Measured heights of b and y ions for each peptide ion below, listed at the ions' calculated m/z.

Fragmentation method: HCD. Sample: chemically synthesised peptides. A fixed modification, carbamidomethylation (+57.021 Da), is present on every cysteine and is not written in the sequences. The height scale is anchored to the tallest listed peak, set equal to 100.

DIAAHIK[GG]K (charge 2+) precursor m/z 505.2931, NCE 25
147.113 19 y1
229.118 51 b2
300.155 38 b3
320.200 10 y4^2
355.719 15 y5^2
371.193 11 b4
389.251 23 y2
391.238 100 y6^2
447.780 34 y7^2
502.335 29 y3
508.251 11 b5
621.336 10 b6
639.394 50 y4
710.431 49 y5
781.468 98 y6
863.473 27 b7

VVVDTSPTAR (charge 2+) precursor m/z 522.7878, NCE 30
175.119 5 y1
199.144 55 b2
298.213 4 b3
413.239 1 b4
423.719 1 y8^2
444.257 15 y4
531.289 12 y5
632.336 33 y6
747.363 52 y7
846.432 100 y8
945.500 5 y9

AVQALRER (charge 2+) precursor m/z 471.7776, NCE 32
171.113 22 b2
175.119 100 y1
299.171 29 b3
304.162 11 y2
386.725 33 y6^2
436.259 19 y7^2
639.394 9 b6
644.384 22 y5
768.436 14 b7
772.442 23 y6

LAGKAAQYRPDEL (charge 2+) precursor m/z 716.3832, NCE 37
185.128 33 b2
242.150 9 b3
370.245 5 b4
441.282 15 b5
595.812 8 y10^2
624.323 8 y11^2
659.841 5 y12^2
920.447 2 y7
991.484 44 y8
1062.521 100 y9
1190.616 6 y10
1247.638 25 y11
1318.675 6 y12

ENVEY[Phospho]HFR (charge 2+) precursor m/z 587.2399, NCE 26
175.119 26 y1
244.093 51 b2
322.187 26 y2
343.161 13 b3
351.642 7 y4^2
416.163 24 y5^2
459.246 39 y3
465.697 65 y6^2
472.204 2 b4
522.719 41 y7^2
702.276 68 y4
715.233 2 b5
831.319 100 y5
852.292 3 b6
930.387 60 y6
999.361 5 b7
1044.430 2 y7

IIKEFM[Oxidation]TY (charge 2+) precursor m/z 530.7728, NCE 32
182.081 100 y1
227.175 25 b2
283.129 45 y2
355.270 3 b3
389.712 4 b6^2
430.164 5 y3
484.313 11 b4
577.233 3 y4
631.381 9 b5
778.417 10 b6
834.370 79 y6
879.464 7 b7
947.454 26 y7

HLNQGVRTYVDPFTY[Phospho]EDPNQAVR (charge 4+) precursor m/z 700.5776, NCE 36
175.119 19 y1
251.150 29 b2
274.187 7 y2
342.693 16 y6^2
345.224 11 y3
365.193 2 b3
403.225 2 b7^2
453.749 3 b8^2
473.283 11 y4
493.252 3 b4
535.281 10 b9^2
543.611 2 b14^3
550.273 1 b5
584.815 10 b10^2
587.326 15 y5
636.766 1 y10^2
642.328 100 b11^2
649.342 3 b6
684.379 99 y6
690.855 17 b12^2
764.389 10 b13^2
799.406 20 y7
814.913 3 b14^2
928.448 12 y8
1000.949 1 b16^2
1058.462 3 b17^2
1069.554 3 b9
1168.622 4 b10
1171.478 6 y9
1272.526 3 y10
1283.649 17 b11

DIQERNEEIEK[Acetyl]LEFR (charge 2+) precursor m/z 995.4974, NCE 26
175.119 8 y1
322.187 21 y2
734.420 13 y5
752.891 22 y11^2
756.363 2 b6
863.462 2 y6
885.406 8 b7
937.984 100 y14^2
976.546 7 y7
1014.449 9 b8
1105.589 9 y8
1234.631 4 y9
1256.575 13 b10
1348.674 7 y10
1426.681 3 b11
1539.765 4 b12
1668.807 14 b13

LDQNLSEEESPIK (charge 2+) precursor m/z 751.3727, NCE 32
147.113 8 y1
229.118 10 b2
260.197 2 y2
357.177 11 b3
357.250 30 y3
444.282 24 y4
471.220 15 b4
573.324 10 y5
584.304 8 b5
637.317 2 y11^2
702.367 14 y6
831.409 23 y7
918.441 100 y8
1031.526 28 y9
1145.568 27 y10
1273.627 3 y11
1388.654 4 y12

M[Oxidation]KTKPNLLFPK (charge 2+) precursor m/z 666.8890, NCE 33
147.113 18 y1
244.166 100 y2
276.138 19 b2
377.185 8 b3
391.234 21 y3
415.234 2 b7^2
471.776 2 b8^2
504.318 2 y4
505.280 5 b4
529.324 1 y9^2
545.310 4 b9^2
593.371 2 y10^2
828.498 25 y7
942.544 8 b8
956.593 8 y8
1057.641 18 y9
1089.613 17 b9
1185.735 2 y10